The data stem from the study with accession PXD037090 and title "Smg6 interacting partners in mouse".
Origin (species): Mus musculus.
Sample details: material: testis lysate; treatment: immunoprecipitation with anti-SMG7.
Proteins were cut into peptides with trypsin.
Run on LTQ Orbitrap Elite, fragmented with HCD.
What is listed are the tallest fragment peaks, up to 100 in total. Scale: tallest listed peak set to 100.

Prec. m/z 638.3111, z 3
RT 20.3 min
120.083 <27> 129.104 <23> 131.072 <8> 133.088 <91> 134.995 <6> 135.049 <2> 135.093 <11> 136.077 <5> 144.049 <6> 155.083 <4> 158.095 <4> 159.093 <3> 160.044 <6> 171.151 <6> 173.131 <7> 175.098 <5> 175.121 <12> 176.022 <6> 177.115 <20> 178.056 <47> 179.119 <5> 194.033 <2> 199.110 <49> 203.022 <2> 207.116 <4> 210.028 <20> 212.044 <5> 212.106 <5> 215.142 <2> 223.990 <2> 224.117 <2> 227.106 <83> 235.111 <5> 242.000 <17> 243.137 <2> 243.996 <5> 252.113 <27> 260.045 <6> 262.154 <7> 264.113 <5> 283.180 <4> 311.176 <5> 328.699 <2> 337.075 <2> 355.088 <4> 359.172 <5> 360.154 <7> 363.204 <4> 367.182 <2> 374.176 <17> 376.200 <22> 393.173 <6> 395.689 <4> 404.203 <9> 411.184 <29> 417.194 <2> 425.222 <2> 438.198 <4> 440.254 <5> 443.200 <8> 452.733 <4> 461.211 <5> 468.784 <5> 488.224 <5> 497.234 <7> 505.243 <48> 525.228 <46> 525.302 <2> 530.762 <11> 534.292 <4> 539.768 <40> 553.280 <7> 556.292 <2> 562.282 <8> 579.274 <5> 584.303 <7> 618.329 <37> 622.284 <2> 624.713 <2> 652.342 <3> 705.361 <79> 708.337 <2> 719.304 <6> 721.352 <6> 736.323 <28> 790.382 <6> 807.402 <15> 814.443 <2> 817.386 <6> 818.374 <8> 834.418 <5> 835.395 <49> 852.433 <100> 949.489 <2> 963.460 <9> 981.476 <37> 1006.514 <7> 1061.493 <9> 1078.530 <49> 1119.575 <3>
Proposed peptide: SWHNPGGVPEFSIENSR (prob. 90%)
Mods: none
Calculated mass: 1911.8864 Da
Mass error: +13.1 ppm
Bond coverage: 13 of 16
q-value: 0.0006
Ion assignments: 120.083 [imm F], 155.083 [int(PG)], 158.095 [y1-NH3], 159.093 [imm W], 175.121 [y1], 199.110 [int(PE-CO)], 207.116 [int(FS-CO)], 212.106 [int(NP)], 215.142 [int(IE-CO)], 224.117 [int(HN-CO)], 227.106 [int(PE)], 235.111 [int(FS)], 243.137 [int(IE)], 252.113 [int(HN)], 262.154 [y2], 311.176 [int(PGGV)], 359.172 [y3-NH3], 360.154 [b7-NH3²⁺], 374.176 [int(PEF)], 376.200 [y3], 393.173 [b3-H2O], 411.184 [b3], 461.211 [int(PEFS)], 497.234 [a4], 505.243 [y4], 525.228 [b4], 530.762 [y9-H2O²⁺], 539.768 [y9²⁺], 618.329 [y5], 622.284 [b5], 705.361 [y6], 719.304 [b7-NH3], 736.323 [b7], 807.402 [a8], 817.386 [b8-H2O], 818.374 [b8-NH3], 834.418 [y7-H2O], 835.395 [b8], 852.433 [y7], 963.460 [y8-H2O], 981.476 [y8], 1061.493 [b10], 1078.530 [y9]